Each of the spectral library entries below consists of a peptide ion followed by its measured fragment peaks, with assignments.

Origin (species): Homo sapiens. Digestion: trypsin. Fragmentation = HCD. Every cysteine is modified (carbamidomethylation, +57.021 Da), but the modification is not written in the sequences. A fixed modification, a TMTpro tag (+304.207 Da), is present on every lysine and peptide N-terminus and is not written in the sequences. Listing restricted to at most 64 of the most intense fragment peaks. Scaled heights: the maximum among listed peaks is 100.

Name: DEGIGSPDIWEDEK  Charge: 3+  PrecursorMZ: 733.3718
m/z = 110.071, i = 13.4
m/z = 120.081, i = 15.0
m/z = 136.076, i = 14.0
m/z = 141.102, i = 7.8
m/z = 159.092, i = 100.0, assignment = W immonium
m/z = 170.060, i = 13.7
m/z = 172.072, i = 5.9
m/z = 175.119, i = 10.4
m/z = 185.092, i = 11.2, assignment = internal-SP
m/z = 199.071, i = 5.5
m/z = 213.087, i = 88.0, assignment = internal-PD
m/z = 216.102, i = 8.0
m/z = 217.082, i = 6.8
m/z = 230.171, i = 11.1
m/z = 233.181, i = 7.0
m/z = 271.107, i = 4.9
m/z = 280.166, i = 5.0
m/z = 298.176, i = 15.1
m/z = 299.103, i = 9.7
m/z = 300.120, i = 9.8, assignment = internal-SPD
m/z = 305.215, i = 19.5, assignment = cleaved tag
m/z = 316.129, i = 6.1, assignment = internal-WE
m/z = 326.171, i = 14.7, assignment = internal-PDI
m/z = 339.130, i = 7.0
m/z = 376.254, i = 8.2
m/z = 388.290, i = 10.8
m/z = 388.710, i = 5.5
m/z = 414.129, i = 6.3
m/z = 420.242, i = 19.2, assignment = b1
m/z = 451.321, i = 65.8, assignment = y1
m/z = 523.323, i = 8.0
m/z = 529.260, i = 9.4
m/z = 549.285, i = 14.3, assignment = b2
m/z = 562.353, i = 12.0, assignment = y2-18
m/z = 569.791, i = 4.8
m/z = 570.291, i = 16.7
m/z = 580.363, i = 40.7, assignment = y2
m/z = 604.227, i = 11.2
m/z = 606.306, i = 56.0, assignment = b3
m/z = 652.363, i = 30.8
m/z = 683.853, i = 7.5
m/z = 687.847, i = 6.1
m/z = 691.395, i = 26.2, assignment = a4
m/z = 695.390, i = 80.8, assignment = y3
m/z = 719.390, i = 53.0, assignment = b4
m/z = 751.432, i = 23.0
m/z = 752.437, i = 27.6
m/z = 776.411, i = 45.3, assignment = b5
m/z = 806.423, i = 17.0, assignment = y4-18
m/z = 820.456, i = 6.2
m/z = 821.457, i = 9.4
m/z = 824.432, i = 60.4, assignment = y4
m/z = 835.449, i = 18.2, assignment = a6
m/z = 838.464, i = 9.5
m/z = 845.433, i = 29.3, assignment = b6-18
m/z = 863.444, i = 81.0, assignment = b6
m/z = 967.507, i = 6.7
m/z = 968.509, i = 10.2
m/z = 1010.512, i = 28.9, assignment = y5
m/z = 1057.507, i = 6.5, assignment = b8-18
m/z = 1075.523, i = 91.8, assignment = b8
m/z = 1160.611, i = 4.8, assignment = a9
m/z = 1188.604, i = 19.6, assignment = b9
m/z = 1253.614, i = 6.8
Probability: 0.90

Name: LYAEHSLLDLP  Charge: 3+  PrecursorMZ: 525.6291
m/z = 110.071, i = 43.7, assignment = H immonium
m/z = 116.066, i = 2.6
m/z = 116.070, i = 100.0, assignment = y1
m/z = 120.081, i = 3.1
m/z = 136.075, i = 5.3, assignment = Y immonium
m/z = 158.092, i = 1.1
m/z = 173.128, i = 2.7, assignment = internal-SL-28
m/z = 175.119, i = 3.0
m/z = 179.093, i = 1.2
m/z = 201.123, i = 2.7, assignment = internal-SL
m/z = 207.087, i = 2.1, assignment = internal-HS-18
m/z = 225.098, i = 3.2, assignment = internal-HS
m/z = 229.155, i = 1.8, assignment = y2
m/z = 230.171, i = 1.2
m/z = 234.135, i = 1.1
m/z = 267.109, i = 1.6, assignment = internal-EH
m/z = 305.216, i = 1.9, assignment = cleaved tag
m/z = 316.696, i = 1.1
m/z = 330.192, i = 11.3
m/z = 390.305, i = 1.9, assignment = a1
m/z = 418.300, i = 8.3, assignment = b1
m/z = 436.752, i = 2.0
m/z = 445.219, i = 3.1
m/z = 445.757, i = 4.4
m/z = 450.749, i = 1.7, assignment = b5-18^2
m/z = 451.321, i = 2.3
m/z = 459.754, i = 27.7, assignment = b5^2
m/z = 480.267, i = 4.4
m/z = 485.261, i = 1.4
m/z = 488.266, i = 1.8
m/z = 489.273, i = 9.6
m/z = 494.265, i = 28.2, assignment = b6-18^2
m/z = 503.270, i = 30.4, assignment = b6^2
m/z = 536.809, i = 4.7
m/z = 545.815, i = 2.2
m/z = 548.281, i = 1.1
m/z = 550.806, i = 7.9, assignment = b7-18^2
m/z = 559.811, i = 2.8, assignment = b7^2
m/z = 566.292, i = 3.0
m/z = 566.348, i = 1.0
m/z = 581.362, i = 7.1, assignment = b2
m/z = 605.339, i = 6.1
m/z = 606.341, i = 6.9
m/z = 616.349, i = 1.2, assignment = b8^2
m/z = 632.383, i = 1.1
m/z = 652.399, i = 9.8, assignment = b3
m/z = 664.862, i = 2.7, assignment = b9-18^2
m/z = 673.867, i = 6.0, assignment = b9^2
m/z = 713.381, i = 1.0
m/z = 720.373, i = 1.2
m/z = 720.454, i = 1.3
m/z = 721.369, i = 1.9
m/z = 724.404, i = 1.6
m/z = 753.447, i = 4.4, assignment = a4
m/z = 780.437, i = 1.1
m/z = 781.441, i = 44.5, assignment = b4
m/z = 808.385, i = 2.4
m/z = 890.501, i = 1.1, assignment = a5
m/z = 918.499, i = 1.8, assignment = b5
m/z = 937.422, i = 1.0
m/z = 1190.603, i = 1.1
m/z = 1191.606, i = 1.3
Probability: 0.99